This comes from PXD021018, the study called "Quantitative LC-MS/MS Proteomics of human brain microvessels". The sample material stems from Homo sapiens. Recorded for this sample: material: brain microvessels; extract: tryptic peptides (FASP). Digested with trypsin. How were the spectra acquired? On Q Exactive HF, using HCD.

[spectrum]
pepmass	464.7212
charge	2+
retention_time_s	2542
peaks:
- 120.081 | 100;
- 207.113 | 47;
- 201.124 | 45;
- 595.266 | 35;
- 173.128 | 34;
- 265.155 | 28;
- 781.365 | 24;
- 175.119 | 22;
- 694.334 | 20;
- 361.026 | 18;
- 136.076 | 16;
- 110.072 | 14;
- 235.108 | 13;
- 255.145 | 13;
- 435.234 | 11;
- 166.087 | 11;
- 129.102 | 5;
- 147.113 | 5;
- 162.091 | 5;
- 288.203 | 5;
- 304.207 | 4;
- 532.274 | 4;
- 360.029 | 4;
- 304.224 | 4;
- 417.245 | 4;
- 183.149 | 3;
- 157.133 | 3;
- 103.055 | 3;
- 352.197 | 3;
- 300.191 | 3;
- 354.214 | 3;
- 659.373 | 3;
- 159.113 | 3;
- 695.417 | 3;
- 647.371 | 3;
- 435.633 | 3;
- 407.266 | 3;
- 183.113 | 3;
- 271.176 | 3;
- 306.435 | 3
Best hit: FSVC(cam)YPR
Certainty: 0.98
Other candidates: -
Modified residues: carbamidomethylation on C4 | Chemical formula: C42H61N11O11S | Calculated mass: 927.4273 Da | Precursor error: +0.6 ppm | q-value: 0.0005 | Precursor neutral mass: 927.428 Da
Fragment assignments: 120.081 (immonium F); 136.076 (immonium Y); 175.119 (y_1); 207.113 (a_2); 235.108 (b_2); 255.145 (y_2-NH3); 435.234 (y_3); 595.266 (y_4); 694.334 (y_5); 781.365 (y_6)